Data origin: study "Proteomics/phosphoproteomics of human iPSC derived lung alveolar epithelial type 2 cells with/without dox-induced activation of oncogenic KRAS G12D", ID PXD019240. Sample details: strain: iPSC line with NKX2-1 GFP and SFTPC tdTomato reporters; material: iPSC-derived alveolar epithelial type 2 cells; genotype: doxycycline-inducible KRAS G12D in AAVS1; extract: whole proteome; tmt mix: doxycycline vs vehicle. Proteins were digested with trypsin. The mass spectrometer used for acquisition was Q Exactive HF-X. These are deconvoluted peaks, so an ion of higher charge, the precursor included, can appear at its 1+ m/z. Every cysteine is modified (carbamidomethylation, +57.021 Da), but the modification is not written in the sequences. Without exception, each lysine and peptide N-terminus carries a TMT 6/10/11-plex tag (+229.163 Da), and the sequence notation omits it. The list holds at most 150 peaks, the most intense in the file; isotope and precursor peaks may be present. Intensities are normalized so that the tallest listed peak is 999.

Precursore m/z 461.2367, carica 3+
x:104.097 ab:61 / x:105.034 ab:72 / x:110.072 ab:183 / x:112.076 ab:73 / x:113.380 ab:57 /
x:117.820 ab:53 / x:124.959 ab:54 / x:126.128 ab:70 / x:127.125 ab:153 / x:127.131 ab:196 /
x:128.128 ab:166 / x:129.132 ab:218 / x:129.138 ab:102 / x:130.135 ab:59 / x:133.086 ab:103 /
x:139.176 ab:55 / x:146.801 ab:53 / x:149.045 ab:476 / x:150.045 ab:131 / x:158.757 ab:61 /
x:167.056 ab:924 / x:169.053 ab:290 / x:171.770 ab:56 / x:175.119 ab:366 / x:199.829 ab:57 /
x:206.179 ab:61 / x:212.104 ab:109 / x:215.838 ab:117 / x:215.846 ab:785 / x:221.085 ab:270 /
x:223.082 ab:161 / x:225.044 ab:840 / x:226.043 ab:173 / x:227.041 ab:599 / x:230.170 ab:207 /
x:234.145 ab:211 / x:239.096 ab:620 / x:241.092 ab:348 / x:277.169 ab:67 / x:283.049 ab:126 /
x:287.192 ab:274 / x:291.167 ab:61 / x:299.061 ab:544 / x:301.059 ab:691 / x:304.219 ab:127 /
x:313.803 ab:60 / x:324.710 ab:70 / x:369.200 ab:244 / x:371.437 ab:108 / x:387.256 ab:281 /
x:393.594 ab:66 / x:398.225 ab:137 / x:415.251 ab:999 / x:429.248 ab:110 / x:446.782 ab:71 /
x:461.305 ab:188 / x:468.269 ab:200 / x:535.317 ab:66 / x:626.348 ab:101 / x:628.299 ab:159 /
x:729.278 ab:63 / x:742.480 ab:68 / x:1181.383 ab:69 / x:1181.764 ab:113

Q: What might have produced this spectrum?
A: GQPNQCVGHR
Reliability: firm, 99%

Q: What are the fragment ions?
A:
mz,ion
175.119,y1
369.200,y3
468.269,y4
628.299,y5
287.192,b1
415.251,b2
626.348,b4
398.225,b2-NH3
387.256,a2
110.072,Imm-H
230.170,cleaved tag
126.128,reporter
127.125,reporter
127.131,reporter
128.128,reporter
129.132,reporter
129.138,reporter
130.135,reporter